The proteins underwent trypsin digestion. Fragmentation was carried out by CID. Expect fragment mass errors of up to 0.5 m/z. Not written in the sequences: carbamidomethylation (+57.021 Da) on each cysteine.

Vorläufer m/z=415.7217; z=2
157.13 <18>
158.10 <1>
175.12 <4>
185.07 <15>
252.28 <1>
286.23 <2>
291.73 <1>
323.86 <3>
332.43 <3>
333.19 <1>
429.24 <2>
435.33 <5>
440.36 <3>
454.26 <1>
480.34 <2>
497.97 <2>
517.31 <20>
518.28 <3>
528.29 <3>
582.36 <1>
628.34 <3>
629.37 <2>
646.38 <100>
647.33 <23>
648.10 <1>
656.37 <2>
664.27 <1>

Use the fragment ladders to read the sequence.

In neutral form, the 2+ precursor at m/z 415.7217 has a mass of 829.429 Da.

The y series goes from the C-terminus, and its starting value is water plus a proton (19.018):
y1 175.12: +156.10 = R
y(n) 517.31: +342.19 = a gap that fits R + W (order open)
y(n) 646.38: +129.07 = E
Last y ion to MH+: 184.06 = a gap that fits A + L/I, or P + S (order open)

Take a proton (1.007) as the start and read the b series from the N-terminus:
b2 185.07: +184.06 = a gap that fits A + L/I, or P + S (order open)
b4 429.24: +244.17 = a gap that fits D + E, or F + P, or L/I + M, or M(+15.99) + P (order open)
b5 528.29: +99.05 = V
b6 656.37: +128.08 = K/Q
Final b -> MH+ less water: 156.06 = R

Given the precursor mass, the b ion at 429.24 and the y ion at 517.31 break bonds that are 115.11 apart: D

From these steps alone: {184.06}EDV(K/Q)R.

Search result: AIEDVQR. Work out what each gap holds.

The gap of 184.06 is AI, calculated 184.121.
Peptide mass: 829.429 Da (calculated).

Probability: 0.98
Fragment ions: a2 or y1-H2O (157.13) | y1 (175.12) | b2 (185.07) | y5²⁺ (323.86) | b4 (429.24) | y4 (517.31) | y4 iso1 (518.28) | b5 (528.29) | y5 (646.38) | y5 iso1 (647.33) | b6 (656.37)